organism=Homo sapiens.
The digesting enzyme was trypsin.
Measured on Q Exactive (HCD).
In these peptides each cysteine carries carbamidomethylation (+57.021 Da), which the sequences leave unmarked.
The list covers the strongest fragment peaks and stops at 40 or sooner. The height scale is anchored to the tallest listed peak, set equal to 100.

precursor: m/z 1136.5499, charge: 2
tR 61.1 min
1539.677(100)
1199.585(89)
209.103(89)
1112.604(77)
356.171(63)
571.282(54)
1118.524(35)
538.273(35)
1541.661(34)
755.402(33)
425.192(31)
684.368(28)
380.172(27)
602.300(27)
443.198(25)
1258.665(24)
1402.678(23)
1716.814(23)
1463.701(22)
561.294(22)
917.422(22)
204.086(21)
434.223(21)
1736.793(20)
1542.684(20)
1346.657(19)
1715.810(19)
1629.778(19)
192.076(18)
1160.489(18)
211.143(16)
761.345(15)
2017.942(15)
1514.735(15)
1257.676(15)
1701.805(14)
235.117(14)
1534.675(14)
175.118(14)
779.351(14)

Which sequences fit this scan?
  AHFSISN[+0.9840]SAEDPFIAIHAESK 0.98

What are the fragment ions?
m/z 209.10: b2
m/z 356.17: b3
m/z 425.19: b4-18
m/z 434.22: y4
m/z 443.20: b4
m/z 538.27: b5-18
m/z 571.28: y5
m/z 684.37: y6
m/z 755.40: y7
m/z 1112.60: y10
m/z 1160.49: b11
m/z 1514.74: y14
m/z 1629.78: y15
m/z 1701.81: b16
m/z 1716.81: y16

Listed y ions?
y4, y5, y6, y7, y10, y14, y15 and y16.